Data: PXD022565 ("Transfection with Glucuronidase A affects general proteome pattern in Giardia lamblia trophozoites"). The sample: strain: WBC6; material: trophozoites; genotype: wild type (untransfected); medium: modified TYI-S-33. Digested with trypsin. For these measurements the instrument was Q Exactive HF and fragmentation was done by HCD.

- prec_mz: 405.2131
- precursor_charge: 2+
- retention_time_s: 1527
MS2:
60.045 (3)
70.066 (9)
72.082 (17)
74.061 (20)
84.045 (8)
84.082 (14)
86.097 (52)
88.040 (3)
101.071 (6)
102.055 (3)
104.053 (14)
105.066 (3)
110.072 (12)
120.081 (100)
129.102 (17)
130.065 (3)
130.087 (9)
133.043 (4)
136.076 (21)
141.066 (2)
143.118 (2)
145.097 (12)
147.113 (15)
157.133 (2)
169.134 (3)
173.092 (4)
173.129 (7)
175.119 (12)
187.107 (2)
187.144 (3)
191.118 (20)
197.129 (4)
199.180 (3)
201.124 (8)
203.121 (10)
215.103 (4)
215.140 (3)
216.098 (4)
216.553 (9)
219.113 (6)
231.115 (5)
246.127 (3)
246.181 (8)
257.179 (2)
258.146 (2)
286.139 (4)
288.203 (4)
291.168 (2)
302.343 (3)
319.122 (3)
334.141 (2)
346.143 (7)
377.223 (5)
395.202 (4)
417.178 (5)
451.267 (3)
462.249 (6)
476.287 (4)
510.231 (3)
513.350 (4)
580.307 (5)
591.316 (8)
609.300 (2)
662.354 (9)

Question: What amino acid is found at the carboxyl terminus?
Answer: Lysine, symbol K.

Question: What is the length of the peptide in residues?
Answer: 7 residues.

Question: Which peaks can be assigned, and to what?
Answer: y1 (147.113), y2 (246.181), y3 (377.223), y4 (476.287), y5 (591.316), y6 (662.354), b2 (219.113), b3 (334.141), y1-H2O (129.102), y1-NH3 (130.087), a2 (191.118), internal ADV (286.139), internal DVM (346.143), internal ADVM (417.178), V immonium (72.082), K-NH3 immonium (84.082), D immonium (88.040), M immonium (104.053), F immonium (120.081)

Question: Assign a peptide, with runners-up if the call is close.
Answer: FADVMVK
Estimated confidence: 99%
Other contenders: none

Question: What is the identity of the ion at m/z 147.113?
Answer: m/z 147.113, ion y1, the last residue (K), charge 1+.

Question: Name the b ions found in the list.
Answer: b2 and b3.